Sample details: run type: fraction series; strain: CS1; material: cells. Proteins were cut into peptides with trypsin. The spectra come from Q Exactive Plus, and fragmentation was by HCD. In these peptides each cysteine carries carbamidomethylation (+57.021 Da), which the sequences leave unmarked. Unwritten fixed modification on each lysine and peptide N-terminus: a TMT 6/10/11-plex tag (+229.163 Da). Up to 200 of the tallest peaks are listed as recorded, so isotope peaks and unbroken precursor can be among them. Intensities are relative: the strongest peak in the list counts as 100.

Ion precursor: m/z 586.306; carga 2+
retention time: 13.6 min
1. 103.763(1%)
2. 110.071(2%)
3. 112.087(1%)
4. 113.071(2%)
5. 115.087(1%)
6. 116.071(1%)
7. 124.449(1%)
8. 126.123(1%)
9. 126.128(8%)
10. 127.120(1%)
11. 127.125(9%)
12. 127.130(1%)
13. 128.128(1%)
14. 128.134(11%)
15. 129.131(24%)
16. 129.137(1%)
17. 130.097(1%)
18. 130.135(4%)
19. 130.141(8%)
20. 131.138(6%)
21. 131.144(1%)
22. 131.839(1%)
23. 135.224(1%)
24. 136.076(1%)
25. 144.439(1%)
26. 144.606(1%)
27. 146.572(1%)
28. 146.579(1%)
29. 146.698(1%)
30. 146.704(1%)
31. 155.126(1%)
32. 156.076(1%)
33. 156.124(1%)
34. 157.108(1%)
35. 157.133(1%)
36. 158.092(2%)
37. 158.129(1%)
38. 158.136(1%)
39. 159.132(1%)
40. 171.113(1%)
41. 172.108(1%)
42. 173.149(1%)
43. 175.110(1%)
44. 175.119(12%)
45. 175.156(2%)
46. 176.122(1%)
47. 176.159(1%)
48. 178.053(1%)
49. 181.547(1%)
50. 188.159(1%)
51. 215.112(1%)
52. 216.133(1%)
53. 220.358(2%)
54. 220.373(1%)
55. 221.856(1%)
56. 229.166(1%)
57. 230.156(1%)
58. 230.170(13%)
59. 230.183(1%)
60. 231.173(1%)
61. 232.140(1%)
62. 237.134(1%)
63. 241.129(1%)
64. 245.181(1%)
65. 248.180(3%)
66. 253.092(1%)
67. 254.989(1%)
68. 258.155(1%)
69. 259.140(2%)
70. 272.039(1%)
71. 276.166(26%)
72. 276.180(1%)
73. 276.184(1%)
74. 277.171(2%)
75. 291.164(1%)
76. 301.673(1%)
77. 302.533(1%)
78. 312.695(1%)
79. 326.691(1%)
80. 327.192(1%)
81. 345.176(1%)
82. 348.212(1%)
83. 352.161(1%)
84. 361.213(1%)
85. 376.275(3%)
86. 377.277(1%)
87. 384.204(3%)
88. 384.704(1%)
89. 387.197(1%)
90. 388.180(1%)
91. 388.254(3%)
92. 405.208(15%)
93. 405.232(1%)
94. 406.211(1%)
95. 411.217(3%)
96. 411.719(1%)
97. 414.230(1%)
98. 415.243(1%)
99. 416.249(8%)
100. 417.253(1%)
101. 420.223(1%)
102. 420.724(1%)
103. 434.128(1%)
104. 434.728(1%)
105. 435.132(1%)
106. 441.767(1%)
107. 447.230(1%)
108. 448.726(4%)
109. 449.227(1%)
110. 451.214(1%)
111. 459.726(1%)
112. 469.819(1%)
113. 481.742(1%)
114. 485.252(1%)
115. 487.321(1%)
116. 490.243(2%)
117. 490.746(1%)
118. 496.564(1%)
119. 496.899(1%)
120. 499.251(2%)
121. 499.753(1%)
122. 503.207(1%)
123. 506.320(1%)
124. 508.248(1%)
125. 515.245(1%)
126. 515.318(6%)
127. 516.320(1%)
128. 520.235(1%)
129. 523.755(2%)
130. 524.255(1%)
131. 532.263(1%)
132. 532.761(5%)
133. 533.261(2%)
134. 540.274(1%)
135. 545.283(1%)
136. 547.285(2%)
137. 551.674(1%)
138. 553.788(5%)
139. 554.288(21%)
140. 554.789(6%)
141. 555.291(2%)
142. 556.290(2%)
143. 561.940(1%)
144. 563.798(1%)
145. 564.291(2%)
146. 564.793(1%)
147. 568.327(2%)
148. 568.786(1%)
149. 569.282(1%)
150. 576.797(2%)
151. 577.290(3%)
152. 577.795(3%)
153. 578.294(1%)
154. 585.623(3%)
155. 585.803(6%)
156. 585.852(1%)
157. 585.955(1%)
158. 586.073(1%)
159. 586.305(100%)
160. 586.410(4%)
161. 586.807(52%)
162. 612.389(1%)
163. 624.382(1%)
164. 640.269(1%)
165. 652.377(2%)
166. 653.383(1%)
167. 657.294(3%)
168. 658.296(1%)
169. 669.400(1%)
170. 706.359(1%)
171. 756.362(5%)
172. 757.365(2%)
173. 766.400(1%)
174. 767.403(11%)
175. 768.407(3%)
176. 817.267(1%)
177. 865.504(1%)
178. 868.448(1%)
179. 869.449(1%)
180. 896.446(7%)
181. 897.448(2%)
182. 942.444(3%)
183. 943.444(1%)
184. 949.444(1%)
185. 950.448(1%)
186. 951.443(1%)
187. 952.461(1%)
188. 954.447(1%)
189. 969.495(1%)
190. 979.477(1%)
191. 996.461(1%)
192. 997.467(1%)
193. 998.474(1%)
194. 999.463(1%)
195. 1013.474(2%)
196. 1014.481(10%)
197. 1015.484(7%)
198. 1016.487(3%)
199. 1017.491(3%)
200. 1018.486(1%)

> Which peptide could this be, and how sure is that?
  WVHDETR, 99%

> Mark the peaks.
175.119 y1; 276.166 y2; 405.208 y3; 520.235 y4; 657.294 y5; 756.362 y6; 416.249 b1; 515.318 b2; 652.377 b3; 767.403 b4; 384.204 b4^2; 896.446 b5; 448.726 b5^2; 499.251 b6^2; 157.108 y1-H2O; 158.092 y1-NH3; 258.155 y2-H2O; 259.140 y2-NH3; 387.197 y3-H2O; 388.180 y3-NH3; 503.207 y4-NH3; 640.269 y5-NH3; 979.477 b6-H2O; 490.243 b6-H2O^2; 388.254 a1; 487.321 a2; 624.382 a3; 868.448 a5; 577.795 precursor-NH3^2; 586.305 precursor^2; 237.134 internal VH; 253.092 internal HD; 352.161 internal VHD; 110.071 imm H; 112.087 imm R-NH3; 230.170 cleaved tag; 126.123 reporter; 126.128 reporter; 127.120 reporter; 127.125 reporter; 127.130 reporter; 128.128 reporter; 128.134 reporter; 129.131 reporter; 129.137 reporter; 130.135 reporter; 130.141 reporter; 131.138 reporter; 131.144 reporter; 176.122 y1 isotope; 231.173 cleaved tag isotope; 277.171 y2 isotope; 384.704 b4^2 isotope; 406.211 y3 isotope; 417.253 b1 isotope; 449.227 b5^2 isotope; 490.746 b6-H2O^2 isotope; 499.753 b6^2 isotope; 516.320 b2 isotope; 578.294 precursor-NH3^2 isotope; 586.807 precursor^2 isotope; 653.383 b3 isotope; 658.296 y5 isotope; 757.365 y6 isotope; 768.407 b4 isotope; 869.449 a5 isotope; 897.448 b5 isotope